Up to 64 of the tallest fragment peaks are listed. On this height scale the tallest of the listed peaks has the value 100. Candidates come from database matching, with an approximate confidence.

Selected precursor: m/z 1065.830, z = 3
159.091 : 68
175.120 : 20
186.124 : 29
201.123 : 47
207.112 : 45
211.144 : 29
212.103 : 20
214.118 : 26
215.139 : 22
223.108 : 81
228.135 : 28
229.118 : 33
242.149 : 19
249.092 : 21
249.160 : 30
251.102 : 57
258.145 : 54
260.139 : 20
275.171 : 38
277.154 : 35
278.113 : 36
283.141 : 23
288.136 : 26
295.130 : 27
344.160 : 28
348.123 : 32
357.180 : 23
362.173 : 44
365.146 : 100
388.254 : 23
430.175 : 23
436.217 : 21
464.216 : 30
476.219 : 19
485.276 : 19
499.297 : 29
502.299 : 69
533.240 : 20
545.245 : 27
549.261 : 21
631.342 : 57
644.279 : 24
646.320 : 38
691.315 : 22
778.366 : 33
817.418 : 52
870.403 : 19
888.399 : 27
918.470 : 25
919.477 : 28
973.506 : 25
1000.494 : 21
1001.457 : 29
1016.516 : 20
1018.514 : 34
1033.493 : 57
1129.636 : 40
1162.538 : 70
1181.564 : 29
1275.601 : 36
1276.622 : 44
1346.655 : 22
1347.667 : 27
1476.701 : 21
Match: SYNVSINPYTWFTM(+15.99)EALEDTWENLQK
Confidence: 0.99
Molecular formula: C145H207N33O47S; Calculated monoisotopic mass: 3194.4543 Da; Explained intensity: 63%; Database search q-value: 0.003; Stretches of unproven order: S1-Y2, S5-N7, P8-E15, A16-L17, Q25-K26
Peak identities:
b3	365.146
a2	223.108
y9	1162.538
y4	502.299
W immonium	159.091
y5	631.342
y8	1033.493
b2	251.102
y2-17	258.145
y6	817.418
internal-SI	201.123
internal-PYT	362.173
y2	275.171
b6-18	646.320
internal-YN	278.113
b7	778.366
b3-17	348.123
b4	464.216
internal-NV-28	186.124
internal-PYT-18	344.160
internal-IN	228.135
y7 iso1	919.477
y11 iso1	1347.667
internal-NV	214.118
internal-TW	288.136
y7	918.470
y3	388.254
y11	1346.655
a4	436.217
internal-TM(+15.99)	249.092
internal-TW-28	260.139
b5-18	533.240
internal-NP	212.103
internal-LQ	242.149
y4-17	485.276

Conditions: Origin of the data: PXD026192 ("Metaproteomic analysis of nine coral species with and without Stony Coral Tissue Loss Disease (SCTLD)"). Conditions of this sample: organism: Meandrina meandrites; material: coral nubbin (tissue with skeleton). Digestion enzyme: trypsin. Acquisition was done on Orbitrap Fusion Lumos.